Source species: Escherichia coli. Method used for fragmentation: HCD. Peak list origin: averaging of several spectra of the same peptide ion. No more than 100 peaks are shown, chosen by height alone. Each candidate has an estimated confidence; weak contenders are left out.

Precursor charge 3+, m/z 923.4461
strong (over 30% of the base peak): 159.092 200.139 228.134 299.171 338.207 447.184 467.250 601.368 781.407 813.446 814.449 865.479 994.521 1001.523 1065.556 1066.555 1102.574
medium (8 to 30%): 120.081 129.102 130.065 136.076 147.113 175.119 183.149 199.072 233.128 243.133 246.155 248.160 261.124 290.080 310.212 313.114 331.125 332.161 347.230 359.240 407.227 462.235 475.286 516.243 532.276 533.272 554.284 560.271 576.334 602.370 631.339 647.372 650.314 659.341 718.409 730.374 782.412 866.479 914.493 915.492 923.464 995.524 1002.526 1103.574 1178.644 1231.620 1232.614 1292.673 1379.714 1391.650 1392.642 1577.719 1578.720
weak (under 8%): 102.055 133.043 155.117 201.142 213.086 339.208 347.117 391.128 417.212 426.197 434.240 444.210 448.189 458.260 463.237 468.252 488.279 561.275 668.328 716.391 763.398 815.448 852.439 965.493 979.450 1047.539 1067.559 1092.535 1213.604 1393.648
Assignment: (cam)-GLAYAPYADLVWC(cam)ETSTPDLELAR - 99%
Mods: carbamidomethylation on the N-terminus and carbamidomethylation on C13
Chemical formula: C124H186N30O40S
Backbone bonds with an ion: 19 of 23
From protein: Isocitrate lyase (aceA, P0A9G6)
Order not fixed by the main ion series: G1-L2, P6-D9
Interpreted peaks:
mz,ion
102.055,Imm-E
133.043,Imm-C(cam)
136.076,Imm-Y
159.092,Imm-W
175.119,y1
200.139,a2
201.142,a2+i
213.086,internal PD
228.134,b2
233.128,internal PY-CO
243.133,internal LE
246.155,y2
261.124,internal PY
290.080,internal C(cam)E
299.171,b3
332.161,internal YAP
347.117,internal WC(cam)
359.240,y3
391.128,internal C(cam)ET
407.227,y7²⁺
434.240,a4
447.184,internal PYAD
448.189,internal PYAD+i
462.235,b4
463.237,b4+i
488.279,y4
533.272,b5
560.271,internal PYADL
561.275,internal PYADL+i
601.368,y5
602.370,y5+i
659.341,internal PYADLV
716.391,y6
813.446,y7
814.449,y7+i
815.448,y7+2i
914.493,y8
915.492,y8+i
979.450,b9
1001.523,y9
1002.526,y9+i
1092.535,b10
1102.574,y10
1103.574,y10+i
1213.604,y11-H2O
1231.620,y11
1232.614,y11+i
1391.650,y12
1392.642,y12+i
1393.648,y12+2i
1577.719,y13
1578.720,y13+i